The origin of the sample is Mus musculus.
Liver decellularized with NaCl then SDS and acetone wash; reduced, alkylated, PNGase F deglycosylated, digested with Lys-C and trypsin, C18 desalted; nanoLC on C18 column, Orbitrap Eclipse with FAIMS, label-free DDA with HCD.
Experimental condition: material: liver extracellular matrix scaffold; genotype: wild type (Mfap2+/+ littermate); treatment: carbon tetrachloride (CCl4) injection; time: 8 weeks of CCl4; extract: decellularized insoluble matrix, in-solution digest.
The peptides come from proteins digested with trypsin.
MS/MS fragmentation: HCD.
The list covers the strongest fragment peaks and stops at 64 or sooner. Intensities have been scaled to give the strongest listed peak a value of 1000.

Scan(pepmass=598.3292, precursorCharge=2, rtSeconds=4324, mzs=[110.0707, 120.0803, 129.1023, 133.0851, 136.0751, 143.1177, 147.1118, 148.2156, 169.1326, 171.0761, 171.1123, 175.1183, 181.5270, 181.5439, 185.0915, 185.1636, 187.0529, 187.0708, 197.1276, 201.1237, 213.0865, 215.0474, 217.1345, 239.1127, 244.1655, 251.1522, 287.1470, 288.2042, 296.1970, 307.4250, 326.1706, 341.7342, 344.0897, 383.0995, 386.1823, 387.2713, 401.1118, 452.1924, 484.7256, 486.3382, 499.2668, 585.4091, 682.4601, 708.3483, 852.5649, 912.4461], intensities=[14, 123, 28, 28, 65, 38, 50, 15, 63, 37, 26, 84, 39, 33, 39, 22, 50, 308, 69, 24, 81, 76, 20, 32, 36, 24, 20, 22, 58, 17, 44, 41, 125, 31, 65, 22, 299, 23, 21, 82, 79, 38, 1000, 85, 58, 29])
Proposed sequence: C[Pyro-carbamidomethyl]AEGLPVVVIR [0.75]
Observed mass: 1194.644 Da
Fragment assignments: 143.12 [internal GL-28] | 169.13 [internal PV-28] | 171.11 [internal GL] | 175.12 [y1] | 187.05 [a2] | 187.07 [internal EG] | 197.13 [internal PV] | 215.05 [b2] | 288.20 [y2] | 296.20 [internal PVV] | 341.73 [y6^2] | 344.09 [b3] | 383.10 [b4-18] | 387.27 [y3] | 401.11 [b4] | 486.34 [y4] | 585.41 [y5] | 682.46 [y6] | 852.56 [y8]